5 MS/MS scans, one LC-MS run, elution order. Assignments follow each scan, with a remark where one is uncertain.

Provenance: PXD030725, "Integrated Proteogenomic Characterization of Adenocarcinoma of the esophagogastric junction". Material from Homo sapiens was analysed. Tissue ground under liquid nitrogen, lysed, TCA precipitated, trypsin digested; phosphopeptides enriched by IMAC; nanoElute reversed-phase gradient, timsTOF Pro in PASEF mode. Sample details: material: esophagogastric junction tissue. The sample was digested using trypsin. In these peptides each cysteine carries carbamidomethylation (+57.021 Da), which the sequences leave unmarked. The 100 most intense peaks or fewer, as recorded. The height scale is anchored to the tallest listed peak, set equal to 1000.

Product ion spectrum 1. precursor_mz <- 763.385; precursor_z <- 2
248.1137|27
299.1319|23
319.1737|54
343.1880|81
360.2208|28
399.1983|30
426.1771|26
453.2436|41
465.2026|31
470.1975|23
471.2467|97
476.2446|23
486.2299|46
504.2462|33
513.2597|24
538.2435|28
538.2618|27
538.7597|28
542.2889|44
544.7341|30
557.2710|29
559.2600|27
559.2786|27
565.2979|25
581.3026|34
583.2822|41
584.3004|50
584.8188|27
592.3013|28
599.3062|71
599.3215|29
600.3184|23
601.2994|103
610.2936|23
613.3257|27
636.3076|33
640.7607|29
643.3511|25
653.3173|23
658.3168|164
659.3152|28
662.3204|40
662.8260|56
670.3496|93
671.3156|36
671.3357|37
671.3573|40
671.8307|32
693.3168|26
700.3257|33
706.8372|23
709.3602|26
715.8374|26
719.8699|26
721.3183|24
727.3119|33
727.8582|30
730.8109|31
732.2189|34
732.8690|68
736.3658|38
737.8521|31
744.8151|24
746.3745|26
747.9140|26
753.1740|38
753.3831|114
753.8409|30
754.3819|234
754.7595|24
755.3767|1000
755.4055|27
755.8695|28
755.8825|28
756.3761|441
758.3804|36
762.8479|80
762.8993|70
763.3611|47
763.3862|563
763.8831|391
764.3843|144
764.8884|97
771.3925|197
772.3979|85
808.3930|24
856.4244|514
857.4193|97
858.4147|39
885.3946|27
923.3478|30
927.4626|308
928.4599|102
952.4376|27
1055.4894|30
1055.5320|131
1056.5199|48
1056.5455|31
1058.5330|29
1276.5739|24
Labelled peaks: 755.3767 y8; 763.3862 p^2; 856.4244 y9; 763.8831 p^2 isotope; 927.4626 y10; 754.3819 p-H2O^2; 771.3925 b8; 658.3168 y7; 764.3843 p^2 2nd isotope; 1055.5320 y11; 753.3831 b8-H2O; 601.2994 y6; 928.4599 y10 isotope; 764.8884 p^2 3rd isotope; 471.2467 b5; 670.3496 b7; 772.3979 b8 isotope; 662.8260 y14-NH3^2; 319.1737 y3; 583.2822 y12-H2O^2; 453.2436 b5-H2O; 662.3204 y14-H2O^2; 671.3573 b7 isotope; 671.3357 y14^2; 581.3026 b6-H2O; 504.2462 y5; 727.8582 y15^2; 599.3215 b6; 592.3013 y12^2; 659.3152 y7 isotope; 653.3173 b7-NH3
Peptide matches: {"AIGTQQATPGPANSGR": "99%"}

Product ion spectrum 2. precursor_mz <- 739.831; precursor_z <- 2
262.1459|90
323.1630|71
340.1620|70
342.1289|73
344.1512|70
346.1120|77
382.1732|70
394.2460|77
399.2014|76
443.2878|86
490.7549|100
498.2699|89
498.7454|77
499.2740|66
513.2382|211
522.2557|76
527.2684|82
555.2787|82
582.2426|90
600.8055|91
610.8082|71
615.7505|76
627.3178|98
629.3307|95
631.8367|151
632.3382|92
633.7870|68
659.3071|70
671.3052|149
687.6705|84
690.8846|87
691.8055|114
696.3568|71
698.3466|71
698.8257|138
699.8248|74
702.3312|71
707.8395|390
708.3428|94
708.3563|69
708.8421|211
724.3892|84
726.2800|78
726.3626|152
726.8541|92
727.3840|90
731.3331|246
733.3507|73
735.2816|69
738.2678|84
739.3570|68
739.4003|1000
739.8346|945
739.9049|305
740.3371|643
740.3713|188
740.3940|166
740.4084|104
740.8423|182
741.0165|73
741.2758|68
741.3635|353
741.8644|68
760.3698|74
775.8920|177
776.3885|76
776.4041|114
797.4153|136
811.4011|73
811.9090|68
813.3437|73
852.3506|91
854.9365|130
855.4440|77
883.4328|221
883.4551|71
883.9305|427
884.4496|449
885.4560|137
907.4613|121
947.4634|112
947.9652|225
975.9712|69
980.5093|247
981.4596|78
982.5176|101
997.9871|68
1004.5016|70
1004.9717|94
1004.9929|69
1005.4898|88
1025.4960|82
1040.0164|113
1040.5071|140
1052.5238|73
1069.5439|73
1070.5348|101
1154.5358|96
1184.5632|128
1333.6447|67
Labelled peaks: 739.8346 p^2; 740.3371 p^2 isotope; 884.4496 y8; 731.3331 p-NH3^2; 885.4560 y8 isotope; 797.4153 y7; 1184.5632 y11; 627.3178 y5; 852.3506 b8; 262.1459 y2; 498.2699 y4; 399.2014 y3; 1052.5238 y10-NH3; 1069.5439 y10; 382.1732 y3-NH3; 735.2816 b7-H2O
Peptide matches: {"M(ox)FDGQSAVEVHSR": "99%"}

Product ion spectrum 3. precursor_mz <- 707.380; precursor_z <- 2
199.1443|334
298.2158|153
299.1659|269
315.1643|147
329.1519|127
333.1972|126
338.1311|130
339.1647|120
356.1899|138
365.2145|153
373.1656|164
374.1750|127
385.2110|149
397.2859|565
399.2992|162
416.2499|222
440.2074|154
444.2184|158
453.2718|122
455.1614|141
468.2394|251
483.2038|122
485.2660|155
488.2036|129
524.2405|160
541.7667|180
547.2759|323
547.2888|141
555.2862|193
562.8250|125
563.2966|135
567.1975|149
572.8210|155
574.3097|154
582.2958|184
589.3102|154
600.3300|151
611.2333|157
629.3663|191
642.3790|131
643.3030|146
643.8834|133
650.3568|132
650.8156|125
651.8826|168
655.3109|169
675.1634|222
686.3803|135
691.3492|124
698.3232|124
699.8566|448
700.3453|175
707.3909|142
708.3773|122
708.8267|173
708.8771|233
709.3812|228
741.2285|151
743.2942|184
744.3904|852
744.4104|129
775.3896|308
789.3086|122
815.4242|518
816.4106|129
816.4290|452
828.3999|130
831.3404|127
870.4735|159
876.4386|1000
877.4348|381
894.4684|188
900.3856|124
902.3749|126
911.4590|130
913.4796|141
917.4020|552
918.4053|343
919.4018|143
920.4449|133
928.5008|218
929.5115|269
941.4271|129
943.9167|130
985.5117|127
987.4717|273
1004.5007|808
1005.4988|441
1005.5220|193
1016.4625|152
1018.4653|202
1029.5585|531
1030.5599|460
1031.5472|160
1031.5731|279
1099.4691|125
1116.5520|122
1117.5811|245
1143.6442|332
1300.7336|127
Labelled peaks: 744.3904 y7; 1029.5585 y10; 815.4242 y8; 1030.5599 y10 isotope; 816.4290 y8 isotope; 468.2394 b5-H2O; 416.2499 y4; 928.5008 y9; 629.3663 y6; 385.2110 b4; 562.8250 y11-H2O^2
Peptide matches: {"DGVLTLAN(deam)NVTPAK": "75%", "DGVLTLANN(deam)VTPAK": "15%"}
Localization is not certain.

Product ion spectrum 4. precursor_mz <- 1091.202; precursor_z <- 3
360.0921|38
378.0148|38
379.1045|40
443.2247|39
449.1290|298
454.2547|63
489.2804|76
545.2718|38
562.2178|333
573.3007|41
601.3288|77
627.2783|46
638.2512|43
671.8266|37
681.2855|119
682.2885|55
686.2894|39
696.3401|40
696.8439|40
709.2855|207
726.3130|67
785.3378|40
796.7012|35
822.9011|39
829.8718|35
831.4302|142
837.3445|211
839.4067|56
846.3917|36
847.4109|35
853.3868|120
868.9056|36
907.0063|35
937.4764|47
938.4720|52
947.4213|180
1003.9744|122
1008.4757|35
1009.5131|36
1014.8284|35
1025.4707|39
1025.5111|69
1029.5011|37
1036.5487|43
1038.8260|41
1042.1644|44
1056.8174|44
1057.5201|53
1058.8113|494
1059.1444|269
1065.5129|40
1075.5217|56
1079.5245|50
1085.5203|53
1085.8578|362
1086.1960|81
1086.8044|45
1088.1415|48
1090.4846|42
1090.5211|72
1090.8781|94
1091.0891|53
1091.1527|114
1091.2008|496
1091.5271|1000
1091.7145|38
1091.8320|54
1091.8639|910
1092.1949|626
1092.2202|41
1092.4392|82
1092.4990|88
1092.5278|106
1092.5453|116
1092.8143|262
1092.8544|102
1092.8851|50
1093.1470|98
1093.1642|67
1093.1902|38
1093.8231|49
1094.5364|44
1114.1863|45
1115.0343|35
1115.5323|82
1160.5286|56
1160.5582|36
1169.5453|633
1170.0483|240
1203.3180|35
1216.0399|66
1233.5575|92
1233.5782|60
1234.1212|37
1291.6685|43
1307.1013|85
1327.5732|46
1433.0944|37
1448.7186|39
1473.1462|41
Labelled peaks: 1091.5271 p^3 isotope; 1091.8639 p^3 2nd isotope; 1092.1949 p^3 3rd isotope; 1091.2008 p^3; 831.4302 y7; 489.2804 y4; 1085.5203 p-NH3^3; 938.4720 b8 isotope; 937.4764 b8; 1036.5487 b9; 1025.4707 y19^2; 1448.7186 b26^2; 868.9056 b16-NH3^2
Peptide matches: {"LN(deam)DHFPLVVWQTGSGTQTNMNVNEVISNR": "35%"}

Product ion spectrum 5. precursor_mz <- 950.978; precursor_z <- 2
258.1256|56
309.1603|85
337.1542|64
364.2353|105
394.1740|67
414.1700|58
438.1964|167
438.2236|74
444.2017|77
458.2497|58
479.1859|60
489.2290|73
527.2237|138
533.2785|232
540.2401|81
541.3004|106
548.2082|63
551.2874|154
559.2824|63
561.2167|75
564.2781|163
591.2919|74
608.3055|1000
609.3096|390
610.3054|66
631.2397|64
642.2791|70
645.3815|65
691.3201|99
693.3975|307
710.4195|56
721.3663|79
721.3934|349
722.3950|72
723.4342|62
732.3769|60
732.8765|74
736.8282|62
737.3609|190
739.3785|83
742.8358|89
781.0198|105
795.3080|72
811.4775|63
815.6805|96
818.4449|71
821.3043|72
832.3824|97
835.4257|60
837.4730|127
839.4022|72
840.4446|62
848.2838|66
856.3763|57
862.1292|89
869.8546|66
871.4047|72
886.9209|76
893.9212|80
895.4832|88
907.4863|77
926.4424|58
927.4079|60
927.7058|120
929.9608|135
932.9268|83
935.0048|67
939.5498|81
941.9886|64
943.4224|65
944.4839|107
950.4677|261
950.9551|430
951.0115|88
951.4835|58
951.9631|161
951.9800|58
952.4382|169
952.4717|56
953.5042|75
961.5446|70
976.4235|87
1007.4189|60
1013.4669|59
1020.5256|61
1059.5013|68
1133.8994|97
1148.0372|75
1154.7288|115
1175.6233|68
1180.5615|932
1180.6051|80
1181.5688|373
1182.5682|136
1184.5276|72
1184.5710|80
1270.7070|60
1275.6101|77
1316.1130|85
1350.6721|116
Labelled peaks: 608.3055 b5; 1180.5615 y11; 609.3096 b5 isotope; 1181.5688 y11 isotope; 721.3934 b6; 693.3975 a6; 533.2785 b4-H2O; 737.3609 y6; 438.1964 b3; 551.2874 b4; 527.2237 y4; 1182.5682 y11 2nd isotope; 1350.6721 y13; 309.1603 a2; 1275.6101 y12-H2O; 732.8765 y14^2 isotope; 722.3950 b6 isotope; 818.4449 b7; 941.9886 p-H2O^2; 337.1542 b2; 732.3769 y14^2
Peptide matches: {"(+26)-YFTLGLPTGSTPLGCYK": "90%"}